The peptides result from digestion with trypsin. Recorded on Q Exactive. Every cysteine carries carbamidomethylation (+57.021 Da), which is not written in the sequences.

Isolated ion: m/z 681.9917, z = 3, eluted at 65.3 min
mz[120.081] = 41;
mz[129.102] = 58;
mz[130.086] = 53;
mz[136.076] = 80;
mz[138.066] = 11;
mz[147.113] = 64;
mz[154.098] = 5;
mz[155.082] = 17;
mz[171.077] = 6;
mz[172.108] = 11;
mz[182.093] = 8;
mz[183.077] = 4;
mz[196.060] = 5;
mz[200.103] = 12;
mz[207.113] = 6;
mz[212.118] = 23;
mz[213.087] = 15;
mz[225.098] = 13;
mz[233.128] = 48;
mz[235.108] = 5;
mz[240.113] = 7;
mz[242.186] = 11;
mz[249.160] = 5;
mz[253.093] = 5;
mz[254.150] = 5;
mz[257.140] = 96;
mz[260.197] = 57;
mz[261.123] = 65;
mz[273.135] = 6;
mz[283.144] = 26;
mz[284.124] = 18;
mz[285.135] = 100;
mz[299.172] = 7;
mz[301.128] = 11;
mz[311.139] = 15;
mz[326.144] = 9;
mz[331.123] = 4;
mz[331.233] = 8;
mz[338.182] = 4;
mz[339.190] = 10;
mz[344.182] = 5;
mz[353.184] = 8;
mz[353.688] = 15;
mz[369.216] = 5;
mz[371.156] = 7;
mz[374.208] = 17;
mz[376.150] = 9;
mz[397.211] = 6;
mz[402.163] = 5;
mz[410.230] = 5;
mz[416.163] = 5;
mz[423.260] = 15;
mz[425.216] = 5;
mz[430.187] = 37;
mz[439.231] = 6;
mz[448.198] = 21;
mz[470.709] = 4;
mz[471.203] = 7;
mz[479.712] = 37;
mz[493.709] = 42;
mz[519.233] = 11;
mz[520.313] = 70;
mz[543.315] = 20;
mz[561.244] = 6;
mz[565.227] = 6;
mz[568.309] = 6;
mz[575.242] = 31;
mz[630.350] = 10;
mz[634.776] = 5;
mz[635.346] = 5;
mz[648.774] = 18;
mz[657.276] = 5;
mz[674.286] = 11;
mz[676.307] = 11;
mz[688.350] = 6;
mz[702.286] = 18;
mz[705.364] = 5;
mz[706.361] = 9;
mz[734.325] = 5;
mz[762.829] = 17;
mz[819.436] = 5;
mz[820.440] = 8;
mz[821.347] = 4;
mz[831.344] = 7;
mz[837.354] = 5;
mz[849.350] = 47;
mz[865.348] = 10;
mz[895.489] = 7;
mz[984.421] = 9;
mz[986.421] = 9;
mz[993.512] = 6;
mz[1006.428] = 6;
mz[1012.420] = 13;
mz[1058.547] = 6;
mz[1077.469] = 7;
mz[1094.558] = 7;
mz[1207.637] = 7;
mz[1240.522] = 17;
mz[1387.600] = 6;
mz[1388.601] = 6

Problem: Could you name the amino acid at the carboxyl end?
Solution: Residue: lysine (K).

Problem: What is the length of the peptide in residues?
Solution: A total of 16 residues.

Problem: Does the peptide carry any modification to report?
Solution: No, there is none to report.

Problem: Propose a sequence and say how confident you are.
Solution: {"HFYATNDHYFIDPYLK": "99%"}

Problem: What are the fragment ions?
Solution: 147.113 y1; 260.197 y2; 423.260 y3; 520.313 y4; 895.489 y7; 1058.547 y8; 285.135 b2; 448.198 b3; 519.233 b4; 734.325 b6; 849.350 b7; 493.709 b8^2; 575.242 b9^2; 648.774 b10^2; 762.829 b12^2; 129.102 y1-H2O; 130.086 y1-NH3; 242.186 y2-H2O; 430.187 b3-H2O; 831.344 b7-H2O; 257.140 a2; 207.113 YA-CO internal; 213.087 DP internal; 225.098 DH-CO internal; 233.128 PY-CO internal; 235.108 YA internal; 253.093 DH internal; 261.123 PY internal; 273.135 HY-CO internal; 283.144 FY-CO internal; 301.128 HY internal; 311.139 FY internal; 331.123 TND internal; 374.208 PYL internal; 376.150 DPY internal; 402.163 ATND internal; 120.081 imm F; 136.076 imm Y

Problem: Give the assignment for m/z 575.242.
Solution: The ion b9^2 accounts for m/z 575.242: the first 9 residues (HFYATNDHY), charge 2+.